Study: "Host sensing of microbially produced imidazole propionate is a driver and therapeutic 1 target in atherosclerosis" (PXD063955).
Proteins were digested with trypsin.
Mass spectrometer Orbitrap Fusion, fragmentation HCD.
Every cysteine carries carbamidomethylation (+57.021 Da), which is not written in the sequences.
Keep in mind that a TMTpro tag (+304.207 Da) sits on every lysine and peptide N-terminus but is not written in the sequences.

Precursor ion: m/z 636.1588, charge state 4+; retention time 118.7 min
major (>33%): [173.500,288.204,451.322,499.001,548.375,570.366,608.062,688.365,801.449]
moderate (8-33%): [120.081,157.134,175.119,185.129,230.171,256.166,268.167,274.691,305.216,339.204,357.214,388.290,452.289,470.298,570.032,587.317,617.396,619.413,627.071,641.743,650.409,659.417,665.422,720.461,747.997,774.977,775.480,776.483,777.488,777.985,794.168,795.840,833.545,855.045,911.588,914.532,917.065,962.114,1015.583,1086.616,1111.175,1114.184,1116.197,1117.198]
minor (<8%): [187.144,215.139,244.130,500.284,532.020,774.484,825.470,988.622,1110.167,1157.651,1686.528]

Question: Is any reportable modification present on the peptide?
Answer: Negative.

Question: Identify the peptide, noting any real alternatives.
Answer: LKKPDVDITAPK (0.99)

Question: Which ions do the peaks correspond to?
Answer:
274.69,y2^2
305.22,cleaved tag
451.32,y1
499.00,b5^3
532.02,b6^3
548.38,y2
570.37,b7^3
608.06,b8^3
619.41,y3
641.74,b9^3
665.42,b10^3
720.46,y4
748.00,b5^2
833.55,y5
855.05,b7^2
911.59,b8^2
962.11,b9^2
988.62,b10-H2O^2

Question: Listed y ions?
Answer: y1, y2, y3, y4 and y5.